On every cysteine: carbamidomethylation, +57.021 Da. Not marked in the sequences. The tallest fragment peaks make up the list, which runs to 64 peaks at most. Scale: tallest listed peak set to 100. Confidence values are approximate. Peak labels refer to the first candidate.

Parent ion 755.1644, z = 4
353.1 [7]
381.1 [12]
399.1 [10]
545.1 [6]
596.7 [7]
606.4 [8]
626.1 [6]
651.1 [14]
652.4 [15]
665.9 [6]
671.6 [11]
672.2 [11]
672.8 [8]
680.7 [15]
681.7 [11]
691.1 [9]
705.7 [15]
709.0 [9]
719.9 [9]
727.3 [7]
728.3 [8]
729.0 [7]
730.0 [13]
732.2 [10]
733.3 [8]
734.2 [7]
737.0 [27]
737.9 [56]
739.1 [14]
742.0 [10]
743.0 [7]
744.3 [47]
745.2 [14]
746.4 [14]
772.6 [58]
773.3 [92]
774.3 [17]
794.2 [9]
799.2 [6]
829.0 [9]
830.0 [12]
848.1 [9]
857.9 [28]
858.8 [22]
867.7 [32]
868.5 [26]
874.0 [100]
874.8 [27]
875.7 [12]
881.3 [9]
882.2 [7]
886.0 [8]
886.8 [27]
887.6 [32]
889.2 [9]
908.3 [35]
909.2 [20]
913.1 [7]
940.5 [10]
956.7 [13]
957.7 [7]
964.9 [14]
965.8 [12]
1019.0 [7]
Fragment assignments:
mz,ion
399.1,b4
737.9,b15^2
744.3,y15^2
773.3,y16^2
857.9,y18^2
874.0,y27^3
908.3,y19^2
964.9,y20^2
Sequence: EVGLPPGVLNILTGLGPEAGAPLAAHPDVDK (probable)
Modified residues: none
Monoisotopic mass: 3016.6233 Da
Intensity explained: 34%
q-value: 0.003
Order not fixed by the main ion series: E1-L4, P5-I11, G14-L15, P17-K31

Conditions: Proteins were subjected to digestion with trypsin. These are CID spectra. Fragment tolerance: 0.5 m/z.